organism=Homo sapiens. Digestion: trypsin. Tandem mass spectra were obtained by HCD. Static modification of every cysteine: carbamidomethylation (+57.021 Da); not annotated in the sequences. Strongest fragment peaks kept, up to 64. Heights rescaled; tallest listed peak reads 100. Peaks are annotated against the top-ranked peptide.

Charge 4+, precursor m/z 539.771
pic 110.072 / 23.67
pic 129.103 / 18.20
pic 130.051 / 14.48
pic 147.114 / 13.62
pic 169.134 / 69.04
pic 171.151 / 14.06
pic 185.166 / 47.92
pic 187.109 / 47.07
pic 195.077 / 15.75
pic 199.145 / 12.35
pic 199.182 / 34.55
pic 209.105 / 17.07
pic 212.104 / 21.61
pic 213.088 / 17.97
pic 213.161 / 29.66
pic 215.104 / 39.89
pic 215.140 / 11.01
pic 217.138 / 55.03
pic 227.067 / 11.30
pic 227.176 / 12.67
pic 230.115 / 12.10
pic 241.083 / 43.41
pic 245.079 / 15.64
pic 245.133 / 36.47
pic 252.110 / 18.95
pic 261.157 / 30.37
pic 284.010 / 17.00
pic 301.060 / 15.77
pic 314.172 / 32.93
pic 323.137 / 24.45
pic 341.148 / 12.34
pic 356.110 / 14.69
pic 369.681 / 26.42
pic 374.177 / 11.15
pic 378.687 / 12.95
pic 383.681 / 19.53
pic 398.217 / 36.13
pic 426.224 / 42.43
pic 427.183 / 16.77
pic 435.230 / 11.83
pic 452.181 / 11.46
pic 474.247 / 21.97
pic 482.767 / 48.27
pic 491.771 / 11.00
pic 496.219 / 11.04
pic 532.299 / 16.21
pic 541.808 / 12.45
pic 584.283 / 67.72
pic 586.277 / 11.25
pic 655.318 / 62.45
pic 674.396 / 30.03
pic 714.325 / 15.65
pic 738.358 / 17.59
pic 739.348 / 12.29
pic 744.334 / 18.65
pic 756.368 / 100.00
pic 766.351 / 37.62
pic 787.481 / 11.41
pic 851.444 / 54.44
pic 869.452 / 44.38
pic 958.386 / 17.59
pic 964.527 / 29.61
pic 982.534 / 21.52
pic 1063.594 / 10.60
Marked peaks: 110.072: immonium H, 129.103: y1-H2O, 147.114: y1, 171.151: int. VV-CO, 185.166: int. VL-CO, 187.109: int. DV-CO, 199.145: int. VV, 199.182: int. LL-CO, 212.104: int. TQ-H2O, 213.161: int. VL, 215.104: int. DV, 215.140: int. LT, 217.138: a2, 227.067: int. ED-H2O, 227.176: int. LL, 230.115: int. TQ, 245.079: int. ED, 245.133: b2, 252.110: int. HN, 261.157: y2, 314.172: int. DVV, 369.681: y7-H2O²⁺, 374.177: b3, 378.687: y7²⁺, 398.217: y3, 426.224: y8-H2O²⁺, 435.230: y8²⁺, 482.767: y9-H2O²⁺, 491.771: y9²⁺, 532.299: y10-H2O²⁺, 584.283: y5, 655.318: y6, 738.358: y7-H2O, 739.348: y7-NH3, 756.368: y7, 851.444: y8-H2O, 869.452: y8, 958.386: b8-H2O, 964.527: y9-H2O, 982.534: y9, 1063.594: y10-H2O
Potential peptides:
#1 LMETQEEDVVLLTAGEHNK - 99%
Modified residues: none
Molecular formula: C91H150N24O34S
Monoisotopic mass: 2155.0467 Da
Protein match: Aspartate--tRNA ligase, mitochondrial (DARS2, Q6PI48)
Location: 429-447
Organism: Homo sapiens
Precursor neutral mass: 2155.055 Da